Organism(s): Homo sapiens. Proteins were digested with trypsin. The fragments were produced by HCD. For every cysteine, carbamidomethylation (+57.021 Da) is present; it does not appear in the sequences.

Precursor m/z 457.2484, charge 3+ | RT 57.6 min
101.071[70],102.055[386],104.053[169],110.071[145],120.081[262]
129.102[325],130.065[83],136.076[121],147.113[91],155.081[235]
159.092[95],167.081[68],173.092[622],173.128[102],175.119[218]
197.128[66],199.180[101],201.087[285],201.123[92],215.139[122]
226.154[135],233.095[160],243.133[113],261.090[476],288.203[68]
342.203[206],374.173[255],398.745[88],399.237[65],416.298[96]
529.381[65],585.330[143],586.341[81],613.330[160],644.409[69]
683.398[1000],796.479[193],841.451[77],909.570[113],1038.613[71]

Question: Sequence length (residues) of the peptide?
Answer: The peptide is 11 residues long.

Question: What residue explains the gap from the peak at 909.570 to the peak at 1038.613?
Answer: The step is 129.043; glutamate (E) has residue mass 129.043 and matches it.

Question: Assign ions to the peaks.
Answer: 175.119 y1 +R | 586.341 y4 +KPW | 683.398 y5 +P | 342.203 y5^2 | 796.479 y6 +L | 398.745 y6^2 | 909.570 y7 +I | 1038.613 y8 +E | 585.330 y9^2 +M | 201.087 b2 +AE | 173.092 a2 | 215.139 internal EI-28 | 226.154 internal PK | 233.095 internal EM-28 | 243.133 internal EI | 261.090 internal EM | 374.173 internal MEI | 102.055 imm E | 104.053 imm M | 159.092 imm W

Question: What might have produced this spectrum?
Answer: AEMEILPKPWR
Confidence in the match: near certain, 99%

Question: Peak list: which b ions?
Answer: b2.

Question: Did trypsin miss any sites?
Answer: There are none.